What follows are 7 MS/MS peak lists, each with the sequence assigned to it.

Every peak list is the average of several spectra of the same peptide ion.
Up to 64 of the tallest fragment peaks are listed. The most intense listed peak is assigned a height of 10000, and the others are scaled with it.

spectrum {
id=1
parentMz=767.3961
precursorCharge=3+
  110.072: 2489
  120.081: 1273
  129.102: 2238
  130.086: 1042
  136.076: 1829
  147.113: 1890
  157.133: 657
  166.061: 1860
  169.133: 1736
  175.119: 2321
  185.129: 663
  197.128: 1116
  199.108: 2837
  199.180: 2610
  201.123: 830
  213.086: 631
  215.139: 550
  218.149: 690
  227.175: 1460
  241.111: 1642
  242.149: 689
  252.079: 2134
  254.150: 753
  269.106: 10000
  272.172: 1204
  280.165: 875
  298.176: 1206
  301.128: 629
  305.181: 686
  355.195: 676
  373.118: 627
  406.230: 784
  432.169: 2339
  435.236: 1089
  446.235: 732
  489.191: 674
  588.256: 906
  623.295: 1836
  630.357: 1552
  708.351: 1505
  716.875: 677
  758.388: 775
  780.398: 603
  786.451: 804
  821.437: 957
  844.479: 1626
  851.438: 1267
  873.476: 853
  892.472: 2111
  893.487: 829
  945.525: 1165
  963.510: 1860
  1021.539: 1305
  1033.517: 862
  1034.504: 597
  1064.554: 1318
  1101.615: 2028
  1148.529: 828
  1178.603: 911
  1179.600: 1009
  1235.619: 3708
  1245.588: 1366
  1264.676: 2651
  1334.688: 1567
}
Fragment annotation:
y1 175.12
y4 446.24
y5++ 280.17
y6 630.36
y8 786.45
y9 873.48
y10 1033.52
y11 1148.53
y12 1245.59
y12++ 623.30
y10 13C 1034.50
Top candidate: NLIDALKVGMPDC(cam)SGVALGVDR
Est. probability: 0.90
Bond coverage: 9 of 21
Stretches of unproven order: N1-M10, G15-V16, G19-D21

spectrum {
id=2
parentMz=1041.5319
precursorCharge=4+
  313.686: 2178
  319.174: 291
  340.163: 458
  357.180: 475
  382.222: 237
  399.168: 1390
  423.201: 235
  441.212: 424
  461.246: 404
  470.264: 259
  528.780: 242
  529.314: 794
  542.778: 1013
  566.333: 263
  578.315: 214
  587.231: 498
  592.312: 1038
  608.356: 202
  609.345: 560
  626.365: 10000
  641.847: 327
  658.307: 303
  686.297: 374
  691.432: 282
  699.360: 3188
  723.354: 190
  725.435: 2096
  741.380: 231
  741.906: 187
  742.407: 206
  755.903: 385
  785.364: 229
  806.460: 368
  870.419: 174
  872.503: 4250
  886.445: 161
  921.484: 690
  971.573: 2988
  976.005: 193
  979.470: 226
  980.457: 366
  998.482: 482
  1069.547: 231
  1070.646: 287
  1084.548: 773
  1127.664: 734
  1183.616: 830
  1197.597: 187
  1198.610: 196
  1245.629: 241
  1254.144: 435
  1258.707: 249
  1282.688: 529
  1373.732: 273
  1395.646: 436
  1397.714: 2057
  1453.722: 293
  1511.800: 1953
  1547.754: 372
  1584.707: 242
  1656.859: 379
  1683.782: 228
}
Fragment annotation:
y3 319.17
y5 529.31
y6 626.37
y6++ 313.69
y7 725.44
y8 872.50
y9 971.57
y10 1070.65
y11 1127.66
y12 1258.71
y13 1373.73
y15 1656.86
b4 382.22
b7 691.43
b8 806.46
b9 921.48
b9++ 461.25
b10 1084.55
b10++ 542.78
b11 1183.62
b11++ 592.31
b12 1282.69
b12++ 641.85
b13 1397.71
b13++ 699.36
b14++ 755.90
b18++ 976.01
b22++ 1254.14
y6-H2O 608.36
y6-NH3 609.35
b22-NH3++ 1245.63
internal-PQN 340.16
internal-PWD 399.17
internal-PQNT 441.21
internal-PWDMG 587.23
internal-PWDMGV 686.30
Top candidate: PAGRPLVDDYVVDIPQNTWIEQPWDMGVVFVPPISGR
Est. probability: 0.99
Bond coverage: 21 of 36
Stretches of unproven order: P1-R4, P5-V7, P15-T18, W19-Q22, P23-W24, P33-I34, S35-R37

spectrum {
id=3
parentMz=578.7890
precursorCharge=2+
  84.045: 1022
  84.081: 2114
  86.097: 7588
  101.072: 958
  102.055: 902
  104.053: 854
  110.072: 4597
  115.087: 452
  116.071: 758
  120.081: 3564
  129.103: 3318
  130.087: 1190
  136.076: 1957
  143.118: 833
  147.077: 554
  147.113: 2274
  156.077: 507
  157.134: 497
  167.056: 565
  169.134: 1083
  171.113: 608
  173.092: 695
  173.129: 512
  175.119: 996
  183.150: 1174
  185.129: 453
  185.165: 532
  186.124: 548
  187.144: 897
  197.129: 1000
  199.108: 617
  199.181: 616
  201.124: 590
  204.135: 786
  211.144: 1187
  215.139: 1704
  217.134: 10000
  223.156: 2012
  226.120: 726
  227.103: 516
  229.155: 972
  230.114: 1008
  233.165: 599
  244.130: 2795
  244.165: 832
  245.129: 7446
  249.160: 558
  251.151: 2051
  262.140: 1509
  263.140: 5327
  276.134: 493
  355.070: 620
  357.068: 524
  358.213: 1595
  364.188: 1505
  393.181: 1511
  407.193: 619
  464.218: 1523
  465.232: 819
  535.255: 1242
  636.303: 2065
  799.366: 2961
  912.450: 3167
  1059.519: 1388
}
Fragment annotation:
y1 147.11
y2 262.14
y3 393.18
y4 464.22
y5 535.26
y6 636.30
y7 799.37
y8 912.45
y9 1059.52
b2 245.13
b3 358.21
y1-H2O 129.10
y1-NH3 130.09
y2-H2O 244.13
a2 217.13
internal-TA 173.09
internal-YTAA 407.19
imm K-NH3 84.08
imm L/I 86.10
imm M 104.05
imm F 120.08
imm Y 136.08
Top candidate: PFLYTAAMDK
Est. probability: 0.99
Bond coverage: 9 of 9
Taxon: Escherichia coli
Stretches of unproven order: none

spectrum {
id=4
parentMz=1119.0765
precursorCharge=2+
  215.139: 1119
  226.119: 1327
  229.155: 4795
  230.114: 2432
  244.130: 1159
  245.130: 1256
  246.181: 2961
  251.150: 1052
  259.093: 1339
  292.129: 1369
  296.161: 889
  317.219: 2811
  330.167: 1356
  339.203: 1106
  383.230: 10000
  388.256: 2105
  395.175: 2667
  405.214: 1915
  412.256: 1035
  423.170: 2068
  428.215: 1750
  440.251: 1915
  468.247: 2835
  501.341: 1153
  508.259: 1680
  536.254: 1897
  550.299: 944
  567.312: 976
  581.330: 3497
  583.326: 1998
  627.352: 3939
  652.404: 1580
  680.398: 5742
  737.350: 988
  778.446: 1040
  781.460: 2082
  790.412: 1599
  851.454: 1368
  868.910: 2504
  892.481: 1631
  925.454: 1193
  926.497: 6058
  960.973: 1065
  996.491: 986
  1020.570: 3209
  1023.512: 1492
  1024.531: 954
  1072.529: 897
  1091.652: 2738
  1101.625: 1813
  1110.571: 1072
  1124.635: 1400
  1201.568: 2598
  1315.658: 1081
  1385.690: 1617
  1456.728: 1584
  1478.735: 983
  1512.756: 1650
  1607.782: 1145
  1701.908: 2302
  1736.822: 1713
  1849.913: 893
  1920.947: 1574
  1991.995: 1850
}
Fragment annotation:
y2 246.18
y3 317.22
y4 388.26
y5 501.34
y16 1701.91
y16++ 851.45
b4 423.17
b5 536.25
b9 1023.51
b14 1478.74
b15 1607.78
b16 1736.82
b16++ 868.91
b17 1849.91
b17++ 925.45
b18 1920.95
b18++ 960.97
b19 1992.00
b19++ 996.49
y2-NH3 229.16
y11-H2O++ 550.30
a4 395.18
a5 508.26
parent-NH3++ 1110.57
internal-SGF 292.13
internal-SGFL 405.21
b9 13C 1024.53
Top candidate: MSGFLPFSRPAMGVEELAAVK
Est. probability: 0.90
Bond coverage: 9 of 20
Stretches of unproven order: M1-F4, P6-R9, P10-V14, V20-K21

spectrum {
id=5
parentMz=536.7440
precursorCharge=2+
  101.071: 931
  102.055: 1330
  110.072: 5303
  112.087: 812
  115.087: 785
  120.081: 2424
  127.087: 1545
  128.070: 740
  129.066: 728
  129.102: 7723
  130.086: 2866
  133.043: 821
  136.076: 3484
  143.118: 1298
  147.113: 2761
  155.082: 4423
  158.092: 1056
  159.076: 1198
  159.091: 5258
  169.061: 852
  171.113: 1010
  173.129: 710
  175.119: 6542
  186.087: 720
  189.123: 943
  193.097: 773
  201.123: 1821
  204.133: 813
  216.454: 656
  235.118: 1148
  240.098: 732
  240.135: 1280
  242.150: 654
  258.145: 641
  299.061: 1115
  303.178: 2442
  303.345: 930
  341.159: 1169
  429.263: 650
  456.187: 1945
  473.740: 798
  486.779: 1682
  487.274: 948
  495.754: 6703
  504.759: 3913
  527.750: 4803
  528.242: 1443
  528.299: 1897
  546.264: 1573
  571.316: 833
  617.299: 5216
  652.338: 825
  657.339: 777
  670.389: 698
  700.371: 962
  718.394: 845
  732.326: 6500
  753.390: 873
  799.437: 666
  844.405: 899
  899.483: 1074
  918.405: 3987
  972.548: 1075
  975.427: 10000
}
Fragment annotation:
y1 175.12
y2 303.18
y4 546.26
y5 617.30
y6 732.33
y7 918.41
y8 975.43
b2 155.08
b3 341.16
b4 456.19
y1-NH3 158.09
a2 127.09
internal-AN 186.09
imm Q 101.07
imm E 102.06
imm R-NH3 112.09
imm W 159.09
Top candidate: PGWDANEQR
Est. probability: 0.99
Bond coverage: 7 of 8
Stretches of unproven order: N6-E7

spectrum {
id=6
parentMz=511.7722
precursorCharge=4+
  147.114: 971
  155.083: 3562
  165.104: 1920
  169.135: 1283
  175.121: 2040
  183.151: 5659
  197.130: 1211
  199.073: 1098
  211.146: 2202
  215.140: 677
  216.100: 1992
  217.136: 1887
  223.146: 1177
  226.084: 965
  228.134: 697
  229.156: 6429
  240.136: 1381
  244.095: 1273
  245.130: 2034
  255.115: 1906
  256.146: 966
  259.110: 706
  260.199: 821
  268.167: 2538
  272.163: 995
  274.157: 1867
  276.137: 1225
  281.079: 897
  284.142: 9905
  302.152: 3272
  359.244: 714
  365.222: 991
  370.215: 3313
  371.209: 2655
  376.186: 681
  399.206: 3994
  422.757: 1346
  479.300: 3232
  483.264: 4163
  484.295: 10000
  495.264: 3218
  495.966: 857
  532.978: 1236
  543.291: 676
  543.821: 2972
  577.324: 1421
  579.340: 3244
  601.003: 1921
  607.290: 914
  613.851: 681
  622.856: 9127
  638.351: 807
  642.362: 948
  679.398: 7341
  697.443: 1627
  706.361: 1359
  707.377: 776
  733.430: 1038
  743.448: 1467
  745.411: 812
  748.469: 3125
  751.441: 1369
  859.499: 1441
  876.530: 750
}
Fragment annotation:
y1 175.12
y3 359.24
y7++ 422.76
y8++ 479.30
y9++ 543.82
y10++ 579.34
y11++ 622.86
y12++ 679.40
y13++ 743.45
y13+++ 495.97
y15+++ 577.32
y16+++ 601.00
y17++++ 483.26
b2 244.10
y11-H2O++ 613.85
b2-H2O 226.08
a2 216.10
internal-LSA 272.16
Top candidate: NEADEKLSAELSRLEALR
Est. probability: 0.99
Bond coverage: 12 of 17
Taxon: Escherichia coli
Stretches of unproven order: D4-E5, S12-E15, A16-L17

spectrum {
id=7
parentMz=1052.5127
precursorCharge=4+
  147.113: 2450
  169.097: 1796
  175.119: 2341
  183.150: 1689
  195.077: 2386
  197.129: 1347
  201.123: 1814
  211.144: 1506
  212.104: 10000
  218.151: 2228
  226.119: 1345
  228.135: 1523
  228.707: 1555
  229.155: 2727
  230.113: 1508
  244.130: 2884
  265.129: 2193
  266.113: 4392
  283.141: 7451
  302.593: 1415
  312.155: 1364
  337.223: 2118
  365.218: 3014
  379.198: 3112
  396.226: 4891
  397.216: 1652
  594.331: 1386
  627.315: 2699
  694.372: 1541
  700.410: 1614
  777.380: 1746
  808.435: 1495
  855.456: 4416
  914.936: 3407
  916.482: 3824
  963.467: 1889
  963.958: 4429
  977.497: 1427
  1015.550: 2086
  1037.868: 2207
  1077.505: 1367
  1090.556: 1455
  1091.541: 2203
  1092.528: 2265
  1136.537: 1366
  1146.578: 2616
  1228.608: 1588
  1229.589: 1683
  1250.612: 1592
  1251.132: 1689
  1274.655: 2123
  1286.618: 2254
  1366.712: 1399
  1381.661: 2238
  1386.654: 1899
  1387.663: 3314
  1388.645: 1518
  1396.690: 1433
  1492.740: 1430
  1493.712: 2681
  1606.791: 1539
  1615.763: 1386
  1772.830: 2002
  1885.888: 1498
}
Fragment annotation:
y1 147.11
y2 218.15
y8 777.38
y11 1092.53
y12 1229.59
y13 1286.62
y14 1387.66
y16 1615.76
y19++ 963.96
b2 212.10
b3 283.14
b4 396.23
y2-NH3 201.12
b2-NH3 195.08
b3-H2O 265.13
b3-NH3 266.11
b4-NH3 379.20
internal-PA 169.10
internal-GAV 228.14
internal-PDV 312.16
y14 13C 1388.65
Top candidate: NPALITMFDRPTFSAGAVYIDPDVDITGHSDLTGQSAN(deam)AK
Est. probability: 0.90
Bond coverage: 12 of 39
Stretches of unproven order: N1-P2, I5-D21, P22-V24, D25-I26, S30-L32, T33-N38

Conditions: The sample was prepared from Escherichia coli. Fragmentation used: HCD.